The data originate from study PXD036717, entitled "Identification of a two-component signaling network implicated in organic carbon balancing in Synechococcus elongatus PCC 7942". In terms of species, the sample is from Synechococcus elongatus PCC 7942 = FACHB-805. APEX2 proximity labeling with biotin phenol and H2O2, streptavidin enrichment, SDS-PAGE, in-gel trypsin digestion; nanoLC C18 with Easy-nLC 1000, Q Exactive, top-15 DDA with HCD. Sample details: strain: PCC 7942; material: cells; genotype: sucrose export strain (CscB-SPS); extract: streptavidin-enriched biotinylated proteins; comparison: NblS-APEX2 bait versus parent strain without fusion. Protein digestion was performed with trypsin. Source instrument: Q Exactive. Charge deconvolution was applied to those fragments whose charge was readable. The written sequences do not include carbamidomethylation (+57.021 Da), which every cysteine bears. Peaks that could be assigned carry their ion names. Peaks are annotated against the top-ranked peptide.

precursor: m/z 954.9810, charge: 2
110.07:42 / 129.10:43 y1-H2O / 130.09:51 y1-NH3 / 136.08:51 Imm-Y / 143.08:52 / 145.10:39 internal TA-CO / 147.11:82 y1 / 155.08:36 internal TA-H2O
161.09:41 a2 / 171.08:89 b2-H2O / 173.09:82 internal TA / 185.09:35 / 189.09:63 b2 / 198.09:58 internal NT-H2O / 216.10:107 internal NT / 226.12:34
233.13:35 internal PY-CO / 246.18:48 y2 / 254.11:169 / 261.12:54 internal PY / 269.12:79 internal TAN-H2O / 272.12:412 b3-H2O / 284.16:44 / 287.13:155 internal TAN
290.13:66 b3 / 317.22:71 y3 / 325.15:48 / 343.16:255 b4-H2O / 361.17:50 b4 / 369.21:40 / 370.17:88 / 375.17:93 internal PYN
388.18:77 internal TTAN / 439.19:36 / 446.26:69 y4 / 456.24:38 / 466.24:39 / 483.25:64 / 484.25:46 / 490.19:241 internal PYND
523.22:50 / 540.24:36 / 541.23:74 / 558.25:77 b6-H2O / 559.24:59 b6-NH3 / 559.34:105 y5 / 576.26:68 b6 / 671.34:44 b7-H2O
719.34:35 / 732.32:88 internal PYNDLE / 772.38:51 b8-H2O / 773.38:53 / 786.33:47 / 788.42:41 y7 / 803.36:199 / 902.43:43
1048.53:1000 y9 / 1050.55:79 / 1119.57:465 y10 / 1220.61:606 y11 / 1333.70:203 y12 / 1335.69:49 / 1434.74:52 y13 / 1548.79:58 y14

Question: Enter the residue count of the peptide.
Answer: 18 residues.

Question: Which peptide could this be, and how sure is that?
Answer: STTANTLTAPYNDLEAVK (0.99)

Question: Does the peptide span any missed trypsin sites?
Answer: None present.